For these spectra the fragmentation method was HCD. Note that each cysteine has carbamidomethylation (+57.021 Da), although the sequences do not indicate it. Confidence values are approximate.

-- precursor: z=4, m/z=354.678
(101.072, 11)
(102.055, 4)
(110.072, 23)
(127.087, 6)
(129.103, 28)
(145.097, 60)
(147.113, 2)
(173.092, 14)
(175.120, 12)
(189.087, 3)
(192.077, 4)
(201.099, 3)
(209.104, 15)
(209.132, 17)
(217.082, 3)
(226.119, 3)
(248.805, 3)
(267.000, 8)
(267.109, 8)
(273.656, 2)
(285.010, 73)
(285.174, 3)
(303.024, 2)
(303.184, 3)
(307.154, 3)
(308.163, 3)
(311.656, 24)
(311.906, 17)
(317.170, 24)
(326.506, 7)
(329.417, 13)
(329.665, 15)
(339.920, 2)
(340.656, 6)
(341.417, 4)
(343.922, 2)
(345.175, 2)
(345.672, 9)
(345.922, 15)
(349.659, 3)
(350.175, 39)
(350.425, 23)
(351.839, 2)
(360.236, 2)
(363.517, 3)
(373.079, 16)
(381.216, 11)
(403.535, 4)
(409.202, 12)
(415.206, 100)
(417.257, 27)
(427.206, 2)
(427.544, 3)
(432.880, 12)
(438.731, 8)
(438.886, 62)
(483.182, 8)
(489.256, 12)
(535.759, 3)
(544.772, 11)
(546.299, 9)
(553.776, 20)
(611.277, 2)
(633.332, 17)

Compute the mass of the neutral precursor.
Mass (neutral) 1414.683 Da, computed as (m/z − 1.00728) × 4.

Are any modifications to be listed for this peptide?
None.

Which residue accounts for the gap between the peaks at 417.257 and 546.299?
Taking the difference yields 129.042, in agreement with glutamate (E), residue mass 129.043.

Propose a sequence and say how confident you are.
TAHETDKSEGGKR
Assignment confidence: 99%

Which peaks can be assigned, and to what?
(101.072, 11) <?>
(102.055, 4) <Imm-E>
(110.072, 23) <Imm-H>
(127.087, 6) <?>
(129.103, 28) <?>
(145.097, 60) <a2>
(147.113, 2) <?>
(173.092, 14) <b2>
(175.120, 12) <y1>
(189.087, 3) <int. TD-CO>
(192.077, 4) <?>
(201.099, 3) <?>
(209.104, 15) <int. AH>
(209.132, 17) <y4++>
(217.082, 3) <int. TD>
(226.119, 3) <?>
(248.805, 3) <?>
(267.000, 8) <?>
(267.109, 8) <int. HE>
(273.656, 2) <y5++>
(285.010, 73) <?>
(285.174, 3) <?>
(303.024, 2) <?>
(303.184, 3) <?>
(307.154, 3) <?>
(308.163, 3) <y6-H2O++>
(311.656, 24) <y11++++>
(311.906, 17) <y11++++ 13C>
(317.170, 24) <y6++>
(326.506, 7) <y9+++>
(329.417, 13) <y12++++>
(329.665, 15) <y12++++ 13C>
(339.920, 2) <?>
(340.656, 6) <?>
(341.417, 4) <?>
(343.922, 2) <?>
(345.175, 2) <int. TDK>
(345.672, 9) <?>
(345.922, 15) <?>
(349.659, 3) <?>
(350.175, 39) <p-H2O++++>
(350.425, 23) <p-NH3++++>
(351.839, 2) <?>
(360.236, 2) <y3>
(363.517, 3) <?>
(373.079, 16) <?>
(381.216, 11) <y7++>
(403.535, 4) <?>
(409.202, 12) <?>
(415.206, 100) <y11+++>
(417.257, 27) <y4>
(427.206, 2) <?>
(427.544, 3) <?>
(432.880, 12) <?>
(438.731, 8) <y8++>
(438.886, 62) <y12+++>
(483.182, 8) <int. HETD>
(489.256, 12) <y9++>
(535.759, 3) <?>
(544.772, 11) <y10-H2O++>
(546.299, 9) <y5>
(553.776, 20) <y10++>
(611.277, 2) <?>
(633.332, 17) <y6>